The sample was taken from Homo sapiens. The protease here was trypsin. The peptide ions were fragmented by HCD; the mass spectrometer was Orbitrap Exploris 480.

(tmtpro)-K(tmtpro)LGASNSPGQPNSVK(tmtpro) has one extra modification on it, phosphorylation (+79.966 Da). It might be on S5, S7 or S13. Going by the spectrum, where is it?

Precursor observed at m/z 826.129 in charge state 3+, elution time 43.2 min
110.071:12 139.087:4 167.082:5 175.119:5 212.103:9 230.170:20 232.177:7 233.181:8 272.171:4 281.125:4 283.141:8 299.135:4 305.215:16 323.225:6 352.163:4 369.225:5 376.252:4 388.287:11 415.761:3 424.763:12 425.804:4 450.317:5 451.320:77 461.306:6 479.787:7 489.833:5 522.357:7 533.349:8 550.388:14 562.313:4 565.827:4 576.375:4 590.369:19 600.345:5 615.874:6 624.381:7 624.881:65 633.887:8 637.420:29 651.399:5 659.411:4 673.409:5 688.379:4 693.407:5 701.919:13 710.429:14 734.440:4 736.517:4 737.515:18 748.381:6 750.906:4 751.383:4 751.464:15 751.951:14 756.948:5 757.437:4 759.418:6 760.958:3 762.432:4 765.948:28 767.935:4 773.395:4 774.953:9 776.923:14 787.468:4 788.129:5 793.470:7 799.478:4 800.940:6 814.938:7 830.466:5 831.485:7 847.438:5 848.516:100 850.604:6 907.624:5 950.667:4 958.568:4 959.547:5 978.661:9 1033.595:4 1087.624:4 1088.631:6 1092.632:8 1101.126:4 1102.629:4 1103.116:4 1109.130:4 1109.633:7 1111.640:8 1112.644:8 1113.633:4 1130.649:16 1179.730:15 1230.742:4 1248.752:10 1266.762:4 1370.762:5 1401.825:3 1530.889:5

The modification resides on S7; written in full, (tmtpro)-K(tmtpro)LGASNS(ph)PGQPNSVK(tmtpro). b5²⁺ at 533.349, b6²⁺ at 590.369 and b6 at 1179.730 can be explained by S7 but not by S5. The ions y3 at 637.420, y5 at 848.516 and y8 at 1130.649 fit S7 and not S13.

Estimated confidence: confident, 99%
Marked peaks: int. PN (212.10); int. PNS-H2O (281.13); int. PGQ (283.14); int. PNS (299.14); cleaved tag (305.22); y5²⁺ (424.76); b2²⁺ (425.80); y1 (451.32); y6-H2O²⁺ (479.79); b4²⁺ (489.83); b5²⁺ (533.35); y2 (550.39); y8²⁺ (565.83); b6²⁺ (590.37); b7-H3PO4²⁺ (624.88); y3 (637.42); b8-H3PO4²⁺ (673.41); b9-H3PO4²⁺ (701.92); y4-NH3 (734.44); b1 (737.52); b9²⁺ (750.91); y4 (751.46); b10-H3PO4²⁺ (765.95); precursor-H3PO4³⁺ (793.47); b10²⁺ (814.94); y5-NH3 (831.49); y5 (848.52); b2 (850.60); b3 (907.62); a4 (950.67); y6-H2O (958.57); y6-NH3 (959.55); b4 (978.66); y7 (1033.60); y8-H2O (1112.64); y8 (1130.65); b6 (1179.73); b7-H3PO4 (1248.75); b10-H3PO4 (1530.89)